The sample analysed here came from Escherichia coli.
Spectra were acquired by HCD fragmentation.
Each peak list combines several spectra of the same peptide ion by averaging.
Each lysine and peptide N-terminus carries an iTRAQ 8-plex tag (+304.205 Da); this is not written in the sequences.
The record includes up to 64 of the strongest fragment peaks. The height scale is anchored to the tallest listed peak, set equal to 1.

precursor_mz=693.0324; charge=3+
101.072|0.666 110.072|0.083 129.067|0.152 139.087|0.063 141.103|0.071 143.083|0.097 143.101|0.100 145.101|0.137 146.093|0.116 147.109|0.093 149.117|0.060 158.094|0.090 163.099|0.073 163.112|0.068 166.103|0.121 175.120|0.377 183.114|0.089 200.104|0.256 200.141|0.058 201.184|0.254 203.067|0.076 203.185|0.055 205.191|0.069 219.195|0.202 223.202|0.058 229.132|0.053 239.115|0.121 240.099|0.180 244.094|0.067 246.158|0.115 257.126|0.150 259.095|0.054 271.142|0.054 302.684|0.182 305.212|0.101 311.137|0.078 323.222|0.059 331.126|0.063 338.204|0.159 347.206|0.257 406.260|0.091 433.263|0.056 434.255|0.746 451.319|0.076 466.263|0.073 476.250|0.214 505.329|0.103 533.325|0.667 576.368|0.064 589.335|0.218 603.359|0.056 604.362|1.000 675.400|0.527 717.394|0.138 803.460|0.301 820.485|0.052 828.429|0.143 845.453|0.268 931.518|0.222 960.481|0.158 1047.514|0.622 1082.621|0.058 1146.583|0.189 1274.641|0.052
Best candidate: EVAAQQVSDQQLETAR
Estimated probability: 0.99
Also possible: nothing close
Calculated mass: 2076.0754 Da
From protein: Asparagine synthetase B [glutamine-hydrolyzing] (asnB, P22106)
Organism: Escherichia coli
Order not fixed by the main ion series: none
Peak assignments: imm(Q) 101.072, internal AA 143.083, y1-NH3 158.094, y1 175.120, internal AQ 200.104, internal SD 203.067, y2-NH3 229.132, internal DQ 244.094, y2 246.158, internal QQ 257.126, internal AAQ 271.142, intact tag 305.212, internal SDQ 331.126, y3 347.206, a1 406.260, b1 434.255, y4 476.250, a2 505.329, b2 533.325, a3 576.368, y5 589.335, b3 604.362, b4 675.400, y6 717.394, b5 803.460, y7-NH3 828.429, y7 845.453, b6 931.518, y8 960.481, y9 1047.514, y10 1146.583, y11 1274.641